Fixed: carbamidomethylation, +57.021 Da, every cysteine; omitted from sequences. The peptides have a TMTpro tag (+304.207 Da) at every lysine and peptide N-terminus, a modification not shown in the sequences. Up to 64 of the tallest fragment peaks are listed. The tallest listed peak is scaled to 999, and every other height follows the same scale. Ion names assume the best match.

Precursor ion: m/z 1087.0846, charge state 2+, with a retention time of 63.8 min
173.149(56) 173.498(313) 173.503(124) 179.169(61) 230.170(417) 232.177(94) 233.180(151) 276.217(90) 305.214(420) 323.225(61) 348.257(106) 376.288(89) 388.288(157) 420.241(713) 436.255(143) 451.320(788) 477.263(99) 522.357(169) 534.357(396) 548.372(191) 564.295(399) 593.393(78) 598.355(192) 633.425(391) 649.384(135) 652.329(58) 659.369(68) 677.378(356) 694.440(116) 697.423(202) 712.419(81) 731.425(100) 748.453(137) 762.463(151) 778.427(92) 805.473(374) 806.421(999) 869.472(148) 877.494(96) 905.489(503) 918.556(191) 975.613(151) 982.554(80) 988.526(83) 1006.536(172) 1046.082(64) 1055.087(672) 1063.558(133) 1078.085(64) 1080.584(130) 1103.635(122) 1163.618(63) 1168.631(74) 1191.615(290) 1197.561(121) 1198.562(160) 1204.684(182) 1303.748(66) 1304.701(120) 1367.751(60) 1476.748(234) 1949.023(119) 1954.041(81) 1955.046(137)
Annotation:
806.42,b5
451.32,y1
420.24,b1
1055.09,precursor-CH4SO^2+
905.49,b6
305.21,cleaved tag
564.30,b3
534.36,y2-CH4SO
633.43,y3-CH4SO
805.47,y5-CH4SO
677.38,b4
1191.62,b9
1476.75,b12
697.42,y3
598.36,y2
918.56,y6-CH4SO
1204.68,y9-CH4SO
1006.54,b7
869.47,y5
748.45,y4-CH4SO
649.38,a4
1063.56,b8
1103.64,y8-CH4SO
1304.70,b10
477.26,b2
877.49,a6
778.43,a5
988.53,b7-H2O
982.55,y6
659.37,b4-H2O
1303.75,y10-CH4SO
1078.09,precursor-H2O^2+
1163.62,a9
1367.75,y10
Plausible peptides:
#1 DGSLEVTGQLGDVM(ox)K (confidence 0.99)
Formula: C80[13C]14H159N19[15N]4O32S; Mass error: -2.2 ppm; Bonds covered: 13 of 14; From protein: Lon protease homolog, mitochondrial (Lonp1, Q924S5); Species: Rattus norvegicus; Stretches of unproven order: G11-D12

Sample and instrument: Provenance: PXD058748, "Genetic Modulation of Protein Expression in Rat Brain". Material from Rattus norvegicus was analysed. Recorded for this sample: material: whole brain. Protease used: trypsin. Data were collected with HCD fragmentation on Orbitrap Fusion.